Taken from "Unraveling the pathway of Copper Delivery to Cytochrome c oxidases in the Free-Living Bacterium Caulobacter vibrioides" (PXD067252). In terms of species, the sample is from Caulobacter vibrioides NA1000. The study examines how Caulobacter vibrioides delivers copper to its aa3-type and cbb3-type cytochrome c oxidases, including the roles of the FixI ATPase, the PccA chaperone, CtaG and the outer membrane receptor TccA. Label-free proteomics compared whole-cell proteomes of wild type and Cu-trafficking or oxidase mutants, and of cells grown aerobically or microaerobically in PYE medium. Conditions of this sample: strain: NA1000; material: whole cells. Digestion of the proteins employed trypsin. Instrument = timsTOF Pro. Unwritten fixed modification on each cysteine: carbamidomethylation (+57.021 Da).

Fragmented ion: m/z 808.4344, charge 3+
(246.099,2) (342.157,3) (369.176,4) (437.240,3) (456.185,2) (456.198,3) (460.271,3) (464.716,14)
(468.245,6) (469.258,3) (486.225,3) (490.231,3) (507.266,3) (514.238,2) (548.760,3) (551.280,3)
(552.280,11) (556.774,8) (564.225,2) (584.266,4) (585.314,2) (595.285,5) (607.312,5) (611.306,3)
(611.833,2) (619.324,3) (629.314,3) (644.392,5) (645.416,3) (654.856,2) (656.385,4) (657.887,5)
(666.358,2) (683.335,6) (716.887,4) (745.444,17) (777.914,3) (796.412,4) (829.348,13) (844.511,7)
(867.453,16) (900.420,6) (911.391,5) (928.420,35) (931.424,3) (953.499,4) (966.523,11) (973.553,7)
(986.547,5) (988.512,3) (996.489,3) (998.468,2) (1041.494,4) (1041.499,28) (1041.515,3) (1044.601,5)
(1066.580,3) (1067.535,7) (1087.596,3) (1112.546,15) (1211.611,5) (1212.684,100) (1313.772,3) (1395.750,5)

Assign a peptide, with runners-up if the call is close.
NMPKDENVLAVPAAEVTIAEALK
Probability: 99%
Other candidates: nothing close

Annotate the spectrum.
369.176 = internal PAAE | 456.198 = b8-NH3++ | 460.271 = y4 | 464.716 = b8++ | 468.245 = internal PAAEV | 556.774 = b10++ | 584.266 = internal PKDEN | 644.392 = y6 | 656.385 = y13++ | 683.335 = internal PKDENV | 745.444 = y7 | 829.348 = b7 | 844.511 = y8 | 900.420 = a8 | 911.391 = b8-NH3 | 928.420 = b8 | 973.553 = y9 | 1041.499 = b9 | 1044.601 = y10 | 1112.546 = b10 | 1211.611 = b11 | 1212.684 = y12

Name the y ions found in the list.
y4, y6, y7, y8, y9, y10, y12 and y13.

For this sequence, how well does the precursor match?
The theoretical value, m/z 808.4332, yields a relative error of +1.5 ppm.

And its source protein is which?
Arylsulfatase family protein (CCNA_01230, A0A0H3C7G1), residues 166 to 188.